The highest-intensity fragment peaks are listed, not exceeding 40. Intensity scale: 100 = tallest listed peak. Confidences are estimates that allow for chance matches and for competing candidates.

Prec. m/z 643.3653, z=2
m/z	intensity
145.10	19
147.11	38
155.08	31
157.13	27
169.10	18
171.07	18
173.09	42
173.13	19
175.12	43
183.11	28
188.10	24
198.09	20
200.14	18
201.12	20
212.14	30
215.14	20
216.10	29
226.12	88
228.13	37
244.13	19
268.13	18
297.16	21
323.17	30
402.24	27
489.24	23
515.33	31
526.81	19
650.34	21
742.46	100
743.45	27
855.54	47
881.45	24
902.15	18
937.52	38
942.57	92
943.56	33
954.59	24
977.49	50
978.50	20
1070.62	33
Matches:
1. NTQSIVQLVQR (0.99)
Monoisotopic mass: 1284.7150 Da | Matched intensity: 36% | Bonds covered: 7 of 10 | Neutral mass: 1284.716 Da | Specificity: one end was not made by the enzyme | Order not fixed by the main ion series: N1-T2, V6-Q7, V9-Q10
Fragment ions: y1+ (175.12), a2+ (188.10), b2-H2O+ (198.09), b2+ (216.10), y3+ (402.24), y4+ (515.33), y9-H2O++ (526.81), y6+ (742.46), y7+ (855.54), y8+ (942.57), y9+ (1070.62)

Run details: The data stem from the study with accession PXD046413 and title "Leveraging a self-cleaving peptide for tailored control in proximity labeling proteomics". Taxon: Homo sapiens. The enzyme used for digestion was trypsin. Analysis was carried out on Q Exactive HF. Fragments with a clear isotope pattern were recalculated as singly charged ions.